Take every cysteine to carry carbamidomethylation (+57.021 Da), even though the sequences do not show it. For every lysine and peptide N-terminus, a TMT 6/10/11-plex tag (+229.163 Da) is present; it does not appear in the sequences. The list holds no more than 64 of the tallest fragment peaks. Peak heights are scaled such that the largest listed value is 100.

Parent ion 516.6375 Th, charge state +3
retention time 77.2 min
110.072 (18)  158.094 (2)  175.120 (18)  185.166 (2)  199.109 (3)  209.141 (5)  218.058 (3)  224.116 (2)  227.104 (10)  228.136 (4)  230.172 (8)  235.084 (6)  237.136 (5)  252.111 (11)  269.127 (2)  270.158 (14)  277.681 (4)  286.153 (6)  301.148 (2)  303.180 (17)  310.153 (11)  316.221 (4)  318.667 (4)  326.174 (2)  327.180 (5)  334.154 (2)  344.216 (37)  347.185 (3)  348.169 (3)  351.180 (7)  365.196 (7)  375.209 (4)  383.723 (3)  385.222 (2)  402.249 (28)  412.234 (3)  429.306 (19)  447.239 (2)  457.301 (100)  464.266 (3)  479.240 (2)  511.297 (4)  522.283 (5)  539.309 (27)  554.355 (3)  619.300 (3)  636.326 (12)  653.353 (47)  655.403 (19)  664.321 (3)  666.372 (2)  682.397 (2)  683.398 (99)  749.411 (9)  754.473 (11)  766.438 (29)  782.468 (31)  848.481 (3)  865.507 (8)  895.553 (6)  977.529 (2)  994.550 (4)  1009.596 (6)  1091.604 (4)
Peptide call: NLPEVLNHVQR (99%)
Elemental formula: C65[13C]4H115N20[15N]O19; Precursor mass error: +8.0 ppm; Bonds covered: 10 of 10; Protein: Precorrin-2 C20-methyltransferase (Dhaf_1297, B8G235); Protein positions: 194-204; Taxon: Desulfitobacterium hafniense; Observed mass: 1546.891 Da
Peaks accounted for: y1 175.12 | y2 303.18 | y3 402.25 | y4 539.31 | y4++ 270.16 | y5 653.35 | y5++ 327.18 | y6 766.44 | y6++ 383.72 | y7 865.51 | y8 994.55 | y9 1091.60 | b1 344.22 | b2 457.30 | b3 554.36 | b4 683.40 | b5 782.47 | b6 895.55 | b7 1009.60 | y1-NH3 158.09 | y2-NH3 286.15 | y3-NH3 385.22 | y4-NH3 522.28 | y5-NH3 636.33 | y5-NH3++ 318.67 | y6-NH3 749.41 | y6-NH3++ 375.21 | y7-NH3 848.48 | y8-NH3 977.53 | b4-NH3 666.37 | a1 316.22 | a2 429.31 | a4 655.40 | a5 754.47 | internal-PE-CO 199.11 | internal-HV-CO 209.14 | internal-NH-CO 224.12 | internal-PE 227.10 | internal-LN 228.14 | internal-HV 237.14 | internal-NH 252.11 | internal-PEV 326.17 | internal-NHV 351.18 | internal-LNH 365.20 | internal-VLNH 464.27 | internal-NHVQ 479.24 | imm. H 110.07 | tag ion 230.17

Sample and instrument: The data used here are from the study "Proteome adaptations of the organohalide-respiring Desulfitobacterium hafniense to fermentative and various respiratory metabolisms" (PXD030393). Sample origin: Desulfitobacterium hafniense DCB-2. Sample details: strain: DCB-2; material: cells; extract: OFF-Gel peptide fraction; fraction: 09. Digestion of the proteins employed trypsin. Peptides were fragmented with HCD and the spectra were recorded on Orbitrap Fusion Lumos.